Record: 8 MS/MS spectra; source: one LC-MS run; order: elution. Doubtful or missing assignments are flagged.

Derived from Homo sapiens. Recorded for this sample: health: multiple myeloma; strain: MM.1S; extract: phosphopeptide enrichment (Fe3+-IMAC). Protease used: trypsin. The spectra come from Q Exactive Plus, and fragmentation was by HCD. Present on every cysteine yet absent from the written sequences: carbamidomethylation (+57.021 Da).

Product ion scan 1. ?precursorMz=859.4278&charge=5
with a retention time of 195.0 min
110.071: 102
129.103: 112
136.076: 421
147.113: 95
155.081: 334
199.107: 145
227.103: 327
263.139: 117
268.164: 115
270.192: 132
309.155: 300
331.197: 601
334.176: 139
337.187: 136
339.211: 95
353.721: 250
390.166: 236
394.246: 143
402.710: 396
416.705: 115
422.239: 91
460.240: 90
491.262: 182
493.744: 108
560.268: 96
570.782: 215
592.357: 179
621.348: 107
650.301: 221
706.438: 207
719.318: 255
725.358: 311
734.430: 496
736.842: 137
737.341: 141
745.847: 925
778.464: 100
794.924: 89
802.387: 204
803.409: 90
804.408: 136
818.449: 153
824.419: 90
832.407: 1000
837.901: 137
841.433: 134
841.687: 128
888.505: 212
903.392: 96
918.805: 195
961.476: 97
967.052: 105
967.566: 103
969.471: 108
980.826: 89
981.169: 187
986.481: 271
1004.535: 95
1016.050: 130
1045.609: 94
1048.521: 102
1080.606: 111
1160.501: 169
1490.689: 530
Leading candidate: RLS(+79.97)NVS(+79.97)LPGPGLSVPRPLQPEYVALPSEESHVHQEPSK via the M+2 peak
Confidence in the match: 99%
Other candidates: none
Ions assigned:
mz,ion
832.407,b(7)-H3PO4
745.847,y(13) 2+
331.197,y(3)
1490.689,y(13)
136.076,imm(Y)
155.081,internal PG
227.103,internal PE
725.358,y(6)
309.155,internal PGPG
986.481,b(9)-H3PO4
719.318,b(6)-H3PO4
390.166,internal PEY
650.301,b(5)
570.782,b(11)-H3PO4 2+
802.387,y(14) 2+
918.805,y(24) 3+
981.169,y(26) 3+ M+1
592.357,internal PRPLQ
199.107,internal PE-CO
737.341,y(13)-NH3 2+
334.176,internal YVA
736.842,y(13)-H2O 2+
837.901,y(15) 2+
270.192,b(2)
1016.050,b(19)-H3PO4 2+
263.139,internal YV
268.164,internal LPG
416.705,b(7)-H3PO4 2+
129.103,y(1)-H2O
493.744,b(9)-H3PO4 2+
110.071,imm(H)
1048.521,y(9)
961.476,y(8)
560.268,internal PEYVA
147.113,y(1)
339.211,b(3)-H3PO4
422.239,internal PGPGL
460.240,y(4)
824.419,y(7)
980.826,y(26) 3+

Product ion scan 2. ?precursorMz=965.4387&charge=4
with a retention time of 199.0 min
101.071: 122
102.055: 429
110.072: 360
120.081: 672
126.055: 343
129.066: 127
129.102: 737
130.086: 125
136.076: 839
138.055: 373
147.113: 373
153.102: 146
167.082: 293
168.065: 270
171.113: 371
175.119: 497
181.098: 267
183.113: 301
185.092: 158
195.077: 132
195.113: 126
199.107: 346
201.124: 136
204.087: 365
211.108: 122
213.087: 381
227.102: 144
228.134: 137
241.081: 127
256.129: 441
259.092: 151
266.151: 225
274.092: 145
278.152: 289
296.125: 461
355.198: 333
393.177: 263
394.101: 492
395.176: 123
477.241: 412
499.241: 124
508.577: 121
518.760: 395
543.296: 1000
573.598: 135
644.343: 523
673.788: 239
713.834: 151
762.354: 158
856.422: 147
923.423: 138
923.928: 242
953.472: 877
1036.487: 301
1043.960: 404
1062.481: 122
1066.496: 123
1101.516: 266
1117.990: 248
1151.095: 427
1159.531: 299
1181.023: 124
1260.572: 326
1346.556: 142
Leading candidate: TPPEPRPSPEGDPS(+79.97)PPPPPMSALVPDT(+79.97)PPDTPPAMK via the M+2 peak
Confidence in the match: 70%
Other candidates: TPPEPRPS(+79.97)PEGDPSPPPPPMSALVPDT(+79.97)PPDTPPAMK via the M+2 peak - 15%; another sequence or form - 15%
The site of the modification is ambiguous.
Ions assigned under the best match:
mz,ion
543.296,y(5)
953.472,y(9)
129.102,y(1)-H2O
644.343,y(6)
394.101,internal PDT(+79.97)
102.055,imm(E)
477.241,y(9) 2+
518.760,y(10)-H3PO4 2+
147.113,y(1)
171.113,a(2)
199.107,b(2)
1260.572,b(12)
278.152,y(2)
181.098,b(2)-H2O
673.788,y(12) 2+
266.151,internal PPA
762.354,b(15)-H3PO4 2+
713.834,b(14)-H3PO4 2+
856.422,y(8)
1346.556,y(12)
130.086,y(1)-NH3

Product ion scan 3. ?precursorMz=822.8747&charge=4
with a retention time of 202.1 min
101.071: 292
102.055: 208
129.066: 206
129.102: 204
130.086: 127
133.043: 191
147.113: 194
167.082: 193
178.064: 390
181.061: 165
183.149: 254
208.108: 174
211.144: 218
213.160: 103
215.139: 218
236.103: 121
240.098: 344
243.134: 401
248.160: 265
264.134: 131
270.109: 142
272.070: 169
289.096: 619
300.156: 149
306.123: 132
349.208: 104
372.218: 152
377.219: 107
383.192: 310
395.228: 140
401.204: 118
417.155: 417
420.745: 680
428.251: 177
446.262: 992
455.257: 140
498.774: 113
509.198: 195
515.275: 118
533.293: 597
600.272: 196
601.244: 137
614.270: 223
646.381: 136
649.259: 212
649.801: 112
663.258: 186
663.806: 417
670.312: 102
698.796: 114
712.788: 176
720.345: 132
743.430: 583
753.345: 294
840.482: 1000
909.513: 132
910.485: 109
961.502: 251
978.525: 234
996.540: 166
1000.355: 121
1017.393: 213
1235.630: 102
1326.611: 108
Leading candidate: CQQPRT(+79.97)PS(+79.97)PLVLEGTIEQSS(+79.97)PPLSPTTK
Confidence in the match: 95%
Other candidates: none
Ions assigned:
mz,ion
840.482,y(8)
446.262,y(4)
420.745,y(8) 2+
289.096,b(2)
533.293,y(5)
743.430,y(7)
417.155,b(3)
663.806,b(11)-H3PO4 2+
243.134,internal LE
753.345,b(6)-H3PO4
101.071,imm(Q)
248.160,y(2)
183.149,internal PL-CO
614.270,b(10)-H3PO4 2+
211.144,internal PL
215.139,internal TI
1017.393,b(8)-H3PO4
102.055,imm(E)
129.102,y(1)-H2O
509.198,b(8)-H3PO4 2+
147.113,y(1)
133.043,a(1)
663.258,b(10) 2+
428.251,y(4)-H2O
712.788,b(11) 2+
272.070,b(2)-NH3
996.540,y(10)-H3PO4
372.218,y(7) 2+
300.156,internal LEG
395.228,internal PPLS
455.257,y(9)-H3PO4 2+
646.381,y(6)
720.345,b(12)-H3PO4 2+
130.086,y(1)-NH3
401.204,internal LEGT
498.774,y(10)-H3PO4 2+
1326.611,b(11)-H3PO4
349.208,y(3)
213.160,internal LV
670.312,b(5)

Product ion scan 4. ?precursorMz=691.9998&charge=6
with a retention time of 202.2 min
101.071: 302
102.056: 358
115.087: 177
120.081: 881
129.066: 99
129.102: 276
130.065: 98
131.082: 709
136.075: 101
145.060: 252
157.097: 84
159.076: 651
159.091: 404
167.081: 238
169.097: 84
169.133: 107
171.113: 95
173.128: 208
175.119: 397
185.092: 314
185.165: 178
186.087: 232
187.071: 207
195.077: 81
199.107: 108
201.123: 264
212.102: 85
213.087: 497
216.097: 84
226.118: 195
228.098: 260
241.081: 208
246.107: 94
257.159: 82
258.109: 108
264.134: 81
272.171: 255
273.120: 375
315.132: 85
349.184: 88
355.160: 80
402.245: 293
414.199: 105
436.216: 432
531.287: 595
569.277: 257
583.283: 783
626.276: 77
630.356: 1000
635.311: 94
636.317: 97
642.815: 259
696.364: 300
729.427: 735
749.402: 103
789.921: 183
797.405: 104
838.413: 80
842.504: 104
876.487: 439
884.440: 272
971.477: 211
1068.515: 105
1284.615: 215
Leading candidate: EEGSLS(+79.97)DTEADAVSGQLPDPTTNPSAGKDGPSLLVVEQVR via the M+1 peak
Confidence in the match: 20%
Other candidates: EEGS(+79.97)LSDTEADAVSGQLPDPTTNPSAGKDGPSLLVVEQVR via the M+1 peak - 20%; EEGSLSDTEADAVS(+79.97)GQLPDPTTNPSAGKDGPSLLVVEQVR via the M+1 peak - 10%; EEGSLSDT(+79.97)EADAVSGQLPDPTTNPSAGKDGPSLLVVEQVR via the M+1 peak - 5%; another sequence or form - 45%
The site of the modification is ambiguous.
Ions assigned under the best match:
mz,ion
630.356,y(5)
729.427,y(6)
531.287,y(4)
876.487,y(17) 2+
175.119,y(1)
273.120,internal SGQ
102.056,a(1)
101.071,imm(Q)
402.245,y(3)
241.081,b(2)-H2O
258.109,internal ADA
414.199,internal PTTN
842.504,y(7)
216.097,internal SAG
257.159,y(2)-NH3
626.276,internal PDPTTN

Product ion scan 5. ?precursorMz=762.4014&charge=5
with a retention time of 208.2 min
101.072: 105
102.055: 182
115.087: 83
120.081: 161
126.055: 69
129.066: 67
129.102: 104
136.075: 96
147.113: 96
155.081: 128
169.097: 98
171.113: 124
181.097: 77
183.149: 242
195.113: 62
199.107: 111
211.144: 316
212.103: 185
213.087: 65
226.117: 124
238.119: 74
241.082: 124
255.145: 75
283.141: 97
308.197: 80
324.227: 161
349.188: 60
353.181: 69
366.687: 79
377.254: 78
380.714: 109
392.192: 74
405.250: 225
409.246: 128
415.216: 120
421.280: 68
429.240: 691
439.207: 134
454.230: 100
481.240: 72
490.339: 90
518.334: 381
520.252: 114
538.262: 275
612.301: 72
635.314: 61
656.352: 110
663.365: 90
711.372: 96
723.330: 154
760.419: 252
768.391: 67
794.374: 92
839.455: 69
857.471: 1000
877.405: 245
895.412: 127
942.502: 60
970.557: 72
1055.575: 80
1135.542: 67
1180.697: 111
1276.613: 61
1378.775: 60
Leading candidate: AS(+79.97)PATQPPPLLPPSATGPDATVGGPAPTPLLPPSATASVK via the M+1 peak
Confidence in the match: 75%
Other candidates: ASPAT(+79.97)QPPPLLPPSATGPDATVGGPAPTPLLPPSATASVK via the M+1 peak - 15%
The site of the modification is ambiguous.
Ions assigned under the best match:
mz,ion
857.471,y(9)
429.240,y(9) 2+
518.334,internal PPPLL
538.262,b(6)-H3PO4
760.419,y(8)
405.250,internal PPPL
212.103,internal GGP
324.227,internal PLL
409.246,internal PTPL
226.117,internal GPA
1180.697,y(12)
380.714,y(8) 2+
101.072,imm(Q)
129.102,y(1)-H2O
454.230,internal PPSAT
283.141,internal GGPA
147.113,y(1)
663.365,y(7)
308.197,internal PPL
238.119,b(3)-H3PO4
970.557,y(10)
353.181,internal PPSA
839.455,y(9)-H2O
421.280,internal PPLL
1135.542,b(11)-H2O
635.314,b(7)-H3PO4
942.502,b(10)-H3PO4

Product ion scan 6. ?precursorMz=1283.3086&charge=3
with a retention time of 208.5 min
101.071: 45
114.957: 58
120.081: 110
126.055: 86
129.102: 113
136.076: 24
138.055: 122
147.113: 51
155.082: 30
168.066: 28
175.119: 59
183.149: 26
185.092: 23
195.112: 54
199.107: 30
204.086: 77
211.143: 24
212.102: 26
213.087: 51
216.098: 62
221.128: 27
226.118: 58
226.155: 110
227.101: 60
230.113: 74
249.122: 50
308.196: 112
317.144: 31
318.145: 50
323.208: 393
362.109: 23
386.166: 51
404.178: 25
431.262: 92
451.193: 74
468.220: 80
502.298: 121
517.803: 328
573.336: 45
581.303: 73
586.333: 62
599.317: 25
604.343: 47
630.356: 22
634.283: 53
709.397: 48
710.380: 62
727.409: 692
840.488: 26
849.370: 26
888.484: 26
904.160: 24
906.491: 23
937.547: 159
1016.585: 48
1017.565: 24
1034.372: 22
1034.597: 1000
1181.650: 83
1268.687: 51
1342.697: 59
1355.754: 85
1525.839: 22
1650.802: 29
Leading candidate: FTSSQTQSPTPPKPPS(+79.97)PSFELGLSSFPPLPGAAGNLK via the M+1 peak
Confidence in the match: 35%
Other candidates: FTSSQTQS(+79.97)PTPPKPPSPSFELGLSSFPPLPGAAGNLK via the M+1 peak - 20%; FTSSQTQSPT(+79.97)PPKPPSPSFELGLSSFPPLPGAAGNLK via the M+1 peak - 15%; FTSSQTQSPTPPKPPSPS(+79.97)FELGLSSFPPLPGAAGNLK via the M+1 peak - 5%; another sequence or form - 25%
The site of the modification is ambiguous.
Ions assigned under the best match:
mz,ion
1034.597,y(11)
727.409,y(8)
323.208,internal PPK
517.803,y(11) 2+
937.547,y(10)
502.298,y(5)
129.102,y(1)-H2O
308.196,internal PPL
226.155,internal PK
120.081,imm(F)
431.262,y(4)
468.220,internal PGAAGN
230.113,internal QT
710.380,y(8)-NH3
216.098,internal SQ
226.118,internal PGA
195.112,internal PP
634.283,b(6)-H2O
1268.687,y(13)
147.113,y(1)
318.145,b(3)-H2O
249.122,b(2)
573.336,y(6)
101.071,imm(Q)
317.144,internal SQT
155.082,internal PG
199.107,internal PT
1650.802,b(16)-H3PO4
221.128,a(2)
849.370,b(8)-H2O
183.149,internal PL-CO
212.102,internal QT-H2O
840.488,y(9)
404.178,internal TSSQ
1017.565,y(11)-NH3
211.143,internal PL
362.109,internal PPS(+79.97)
185.092,internal SP
1525.839,y(16)
630.356,y(7)

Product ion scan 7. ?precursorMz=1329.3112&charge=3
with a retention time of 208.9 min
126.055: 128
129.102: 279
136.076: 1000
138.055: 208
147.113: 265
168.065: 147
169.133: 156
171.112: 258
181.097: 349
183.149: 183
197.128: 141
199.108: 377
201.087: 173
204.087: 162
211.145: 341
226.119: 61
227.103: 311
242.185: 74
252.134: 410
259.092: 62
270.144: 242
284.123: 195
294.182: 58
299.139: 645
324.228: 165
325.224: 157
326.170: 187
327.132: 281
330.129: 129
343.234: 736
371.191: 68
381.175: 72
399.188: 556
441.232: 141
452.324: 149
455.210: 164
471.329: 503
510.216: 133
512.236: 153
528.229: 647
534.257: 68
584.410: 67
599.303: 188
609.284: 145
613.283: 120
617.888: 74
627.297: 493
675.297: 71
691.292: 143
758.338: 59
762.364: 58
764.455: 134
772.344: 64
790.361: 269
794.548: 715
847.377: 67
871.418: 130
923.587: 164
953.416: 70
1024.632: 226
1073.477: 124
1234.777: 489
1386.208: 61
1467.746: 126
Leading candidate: YYPTAEEVYGPEVETIVQEEDT(+79.97)QPLTEPIIKPVK via the M+1 peak
Confidence in the match: 45%
Other candidates: YYPTAEEVYGPEVET(+79.97)IVQEEDTQPLTEPIIKPVK via the M+1 peak - 30%; YYPTAEEVY(+79.97)GPEVETIVQEEDTQPLTEPIIKPVK via the M+1 peak - 5%; another sequence or form - 20%
The site of the modification is ambiguous.
Ions assigned under the best match:
mz,ion
136.076,imm(Y)
343.234,y(3)
794.548,y(7)
528.229,internal PTAEE
299.139,a(2)
399.188,internal PTAE
471.329,y(4)
627.297,internal PTAEEV
1234.777,y(11)
252.134,internal PTA-H2O
327.132,b(2)
129.102,y(1)-H2O
147.113,y(1)
270.144,internal PTA
1024.632,y(9)
284.123,internal GPE
326.170,internal PEV
324.228,internal PII
455.210,internal PEVE
923.587,y(8)
325.224,y(3)-H2O
452.324,internal PIIK
441.232,internal PLTE
330.129,internal AEE
1467.746,y(26)-H3PO4 2+
617.888,y(11) 2+
953.416,b(8)
584.410,y(5)

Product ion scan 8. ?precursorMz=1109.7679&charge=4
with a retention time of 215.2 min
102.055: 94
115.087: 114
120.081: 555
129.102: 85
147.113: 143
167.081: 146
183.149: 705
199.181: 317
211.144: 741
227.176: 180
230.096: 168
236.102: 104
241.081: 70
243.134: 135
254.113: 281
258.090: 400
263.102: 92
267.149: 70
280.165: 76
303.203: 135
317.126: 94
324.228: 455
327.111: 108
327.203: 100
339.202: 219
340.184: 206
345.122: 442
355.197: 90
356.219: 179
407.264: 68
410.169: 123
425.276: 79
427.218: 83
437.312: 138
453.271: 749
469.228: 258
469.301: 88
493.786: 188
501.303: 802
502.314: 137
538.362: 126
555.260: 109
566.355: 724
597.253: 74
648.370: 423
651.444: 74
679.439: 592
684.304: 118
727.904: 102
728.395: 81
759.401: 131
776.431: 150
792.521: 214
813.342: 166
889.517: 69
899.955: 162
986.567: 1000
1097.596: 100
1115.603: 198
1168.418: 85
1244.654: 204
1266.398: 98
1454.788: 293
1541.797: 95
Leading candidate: IIPLLELPS(+79.97)VS(+79.97)EDDSEEEFFDAPCSPLEEPLQFPTGVK via the M+2 peak
Confidence in the match: 35%
Other candidates: IIPLLELPS(+79.97)VSEDDS(+79.97)EEEFFDAPCSPLEEPLQFPTGVK via the M+2 peak - 30%; IIPLLELPSVS(+79.97)EDDS(+79.97)EEEFFDAPCSPLEEPLQFPTGVK via the M+2 peak - 20%; another sequence or form - 15%
The site of the modification is ambiguous.
Ions assigned under the best match:
mz,ion
986.567,y(9)
501.303,y(5)
453.271,internal PLLE
211.144,internal IP
566.355,internal PLLEL
183.149,internal IP-CO
679.439,b(6)
120.081,imm(F)
324.228,b(3)
345.122,internal PCS
648.370,y(6)
258.090,internal PC
199.181,a(2)
1454.788,y(13)
469.228,internal PLEE
339.202,internal PLQ
792.521,b(7)
340.184,internal ELP
1244.654,y(11)
1115.603,y(10)
493.786,y(9) 2+
227.176,b(2)
356.219,internal LLE
230.096,internal PC-CO
899.955,y(16) 2+
776.431,y(7)
147.113,y(1)
437.312,b(4)
303.203,y(3)
243.134,internal LE
759.401,y(7)-NH3
410.169,internal FFD
684.304,internal PCSPLE
555.260,internal PCSPL
327.111,internal PCS-H2O
727.904,y(13) 2+
1097.596,y(10)-H2O
102.055,imm(E)
263.102,internal FD
355.197,internal PTGV
469.301,internal LLEL
129.102,y(1)-H2O
427.218,internal SPLE
651.444,a(6)
889.517,y(8)